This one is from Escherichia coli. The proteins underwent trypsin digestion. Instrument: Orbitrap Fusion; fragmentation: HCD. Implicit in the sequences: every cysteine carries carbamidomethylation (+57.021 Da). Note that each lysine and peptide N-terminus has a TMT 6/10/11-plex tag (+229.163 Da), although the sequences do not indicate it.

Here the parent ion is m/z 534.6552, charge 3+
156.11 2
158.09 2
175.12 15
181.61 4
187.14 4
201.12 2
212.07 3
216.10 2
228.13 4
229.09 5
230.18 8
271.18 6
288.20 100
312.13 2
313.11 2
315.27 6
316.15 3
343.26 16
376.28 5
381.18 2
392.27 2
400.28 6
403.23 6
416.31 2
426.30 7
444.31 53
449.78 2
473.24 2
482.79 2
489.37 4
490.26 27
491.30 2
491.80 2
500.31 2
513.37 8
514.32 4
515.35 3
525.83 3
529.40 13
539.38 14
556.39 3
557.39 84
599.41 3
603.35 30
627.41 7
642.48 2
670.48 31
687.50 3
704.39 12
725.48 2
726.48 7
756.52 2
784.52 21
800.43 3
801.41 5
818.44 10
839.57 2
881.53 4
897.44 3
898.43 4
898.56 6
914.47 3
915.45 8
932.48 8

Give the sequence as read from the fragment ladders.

The 3+ precursor ion, m/z 534.6552, has neutral mass 1600.944 Da.

Reading the y ions from the C-terminus, with water plus a proton (19.018) as the start:
y1 175.12: +156.10 = R
y2 288.20: +113.08 = L/I
y3 403.23: +115.03 = D
y4 490.26: +87.03 = S
y5 603.35: +113.09 = L/I
y6 704.39: +101.04 = T
y7 818.44: +114.05 = N
y8 932.48: +114.04 = N
Remaining mass between the last y ion and MH+: 669.47 = residues left unassigned

Stepping through the b ions from the N-terminus, beginning from a proton (1.007):
b 670.48: +669.47 = residues left unassigned
b 784.52: +114.04 = N
b 898.56: +114.04 = N

Putting the steps together: <669.47>NNTLSDLR. This is not a full sequence. Mass does not tell L from I, so L stands for either.

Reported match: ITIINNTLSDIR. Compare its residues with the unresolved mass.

- [TMT6plex]-ITII: calculated 669.463, observed 669.47
The peptide's calculated mass is 1600.935 Da.

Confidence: 99%
Peak labels: 158.09 is y1-NH3, 175.12 is y1, 201.12 is int(LS), 216.10 is int(NT), 228.13 is int(IN), 229.09 is int(NN), 271.18 is y2-NH3, 288.20 is y2, 316.15 is int(LSD), 403.23 is y3, 473.24 is y4-NH3, 490.26 is y4, 603.35 is y5, 670.48 is b4, 704.39 is y6, 784.52 is b5, 800.43 is y7-H2O, 801.41 is y7-NH3, 818.44 is y7, 881.53 is b6-NH3, 898.56 is b6, 914.47 is y8-H2O, 915.45 is y8-NH3, 932.48 is y8